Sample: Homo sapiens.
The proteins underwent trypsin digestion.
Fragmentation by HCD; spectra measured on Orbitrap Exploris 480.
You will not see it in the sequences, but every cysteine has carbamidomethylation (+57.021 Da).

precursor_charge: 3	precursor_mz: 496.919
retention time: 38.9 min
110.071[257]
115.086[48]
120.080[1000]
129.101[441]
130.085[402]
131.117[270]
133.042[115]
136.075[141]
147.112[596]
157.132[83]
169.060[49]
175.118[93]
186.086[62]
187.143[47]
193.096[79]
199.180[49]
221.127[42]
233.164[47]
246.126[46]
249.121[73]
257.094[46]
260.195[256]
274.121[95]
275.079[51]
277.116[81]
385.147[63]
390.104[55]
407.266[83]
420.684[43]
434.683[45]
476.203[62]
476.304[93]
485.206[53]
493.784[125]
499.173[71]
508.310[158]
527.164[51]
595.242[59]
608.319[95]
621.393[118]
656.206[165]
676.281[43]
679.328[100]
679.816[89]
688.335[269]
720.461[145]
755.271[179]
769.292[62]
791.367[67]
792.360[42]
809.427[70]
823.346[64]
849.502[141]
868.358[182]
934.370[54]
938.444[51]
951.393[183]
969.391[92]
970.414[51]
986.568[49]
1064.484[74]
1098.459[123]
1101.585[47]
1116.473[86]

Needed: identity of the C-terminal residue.
Lysine (K)

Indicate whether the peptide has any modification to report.
No, none.

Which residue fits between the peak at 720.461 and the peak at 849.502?
The separation is 129.041, consistent with glutamate (E) at residue mass 129.043.

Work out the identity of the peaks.
147.112 → y1
260.195 → y2
407.266 → y3
508.310 → y4
621.393 → y5
720.461 → y6
849.502 → y7
986.568 → y8
493.784 → y8^2
1101.585 → y9
608.319 → y10^2
688.335 → y11^2
274.121 → b2
769.292 → b6
385.147 → b6^2
868.358 → b7
434.683 → b7^2
129.101 → y1-H2O
130.085 → y1-NH3
679.328 → y11-H2O^2
679.816 → y11-NH3^2
1064.484 → b9-H2O
246.126 → a2
221.127 → int. TF-CO
249.121 → int. TF
275.079 → int. CN
390.104 → int. CND
527.164 → int. CNDH
110.071 → imm(H)
120.080 → imm(F)
133.042 → imm(C(cam))

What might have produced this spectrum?
LCNDHEVLTFIK
ID confidence: very high
Alternative assignments: nothing close